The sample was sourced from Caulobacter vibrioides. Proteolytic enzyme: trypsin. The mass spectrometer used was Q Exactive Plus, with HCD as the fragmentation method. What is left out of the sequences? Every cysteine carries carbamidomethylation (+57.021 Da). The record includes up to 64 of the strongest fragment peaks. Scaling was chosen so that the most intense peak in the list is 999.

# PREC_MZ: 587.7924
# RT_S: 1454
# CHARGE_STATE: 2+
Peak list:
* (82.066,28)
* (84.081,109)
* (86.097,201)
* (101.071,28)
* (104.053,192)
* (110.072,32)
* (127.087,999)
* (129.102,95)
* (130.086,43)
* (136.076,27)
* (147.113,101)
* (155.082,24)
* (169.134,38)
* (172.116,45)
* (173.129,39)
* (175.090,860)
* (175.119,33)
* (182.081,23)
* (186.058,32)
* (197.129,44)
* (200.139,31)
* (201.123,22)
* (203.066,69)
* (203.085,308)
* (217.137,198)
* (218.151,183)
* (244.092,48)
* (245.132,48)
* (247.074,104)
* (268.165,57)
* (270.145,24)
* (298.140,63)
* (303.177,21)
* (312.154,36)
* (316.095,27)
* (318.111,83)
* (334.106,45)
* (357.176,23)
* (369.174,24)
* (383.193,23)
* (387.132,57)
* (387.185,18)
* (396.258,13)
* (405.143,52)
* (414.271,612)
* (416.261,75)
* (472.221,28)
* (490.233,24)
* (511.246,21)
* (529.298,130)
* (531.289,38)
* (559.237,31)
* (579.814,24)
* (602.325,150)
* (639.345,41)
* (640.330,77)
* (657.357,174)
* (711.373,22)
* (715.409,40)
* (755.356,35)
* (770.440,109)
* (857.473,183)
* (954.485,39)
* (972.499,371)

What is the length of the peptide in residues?
The peptide has 11 residues.

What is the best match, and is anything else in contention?
AMDSLQDPVAK
Estimated confidence: 99%

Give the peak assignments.
147.113 → y1
218.151 → y2
414.271 → y4
529.298 → y5
657.357 → y6
770.440 → y7
857.473 → y8
972.499 → y9
203.085 → b2
318.111 → b3
405.143 → b4
129.102 → y1-H2O
130.086 → y1-NH3
200.139 → y2-H2O
201.123 → y2-NH3
396.258 → y4-H2O
639.345 → y6-H2O
640.330 → y6-NH3
954.485 → y9-H2O
387.132 → b4-H2O
175.090 → a2
169.134 → internal-PV-CO
197.129 → internal-PV
203.066 → internal-DS
244.092 → internal-QD
247.074 → internal-MD
268.165 → internal-PVA
312.154 → internal-DPV
316.095 → internal-MDS-H2O
334.106 → internal-MDS
357.176 → internal-LQD
383.193 → internal-DPVA
84.081 → imm(K-NH3)
86.097 → imm(L/I)
101.071 → imm(Q)
104.053 → imm(M)

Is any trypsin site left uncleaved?
There are none.